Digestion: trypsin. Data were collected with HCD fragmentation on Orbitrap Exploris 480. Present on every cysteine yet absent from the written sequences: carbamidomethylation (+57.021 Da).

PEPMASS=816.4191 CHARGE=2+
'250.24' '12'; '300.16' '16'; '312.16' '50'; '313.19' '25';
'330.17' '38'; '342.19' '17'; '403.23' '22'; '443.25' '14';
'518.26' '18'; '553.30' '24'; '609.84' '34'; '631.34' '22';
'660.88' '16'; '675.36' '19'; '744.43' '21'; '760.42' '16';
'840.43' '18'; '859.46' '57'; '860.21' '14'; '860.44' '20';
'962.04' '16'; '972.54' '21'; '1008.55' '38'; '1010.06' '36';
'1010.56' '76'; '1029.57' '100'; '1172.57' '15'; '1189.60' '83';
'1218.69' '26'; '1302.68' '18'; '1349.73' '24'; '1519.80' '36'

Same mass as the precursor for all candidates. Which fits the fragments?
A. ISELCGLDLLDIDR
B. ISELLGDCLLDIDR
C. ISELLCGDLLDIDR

A, namely ISELCGLDLLDIDR.

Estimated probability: 0.99
Fragment annotation: 312.16 b3-H2O, 330.17 b3, 403.23 y3, 443.25 b4, 518.26 y4, 631.34 y5, 744.43 y6, 859.46 y7, 972.54 y8, 1029.57 y9, 1172.57 y10-NH3, 1189.60 y10, 1302.68 y11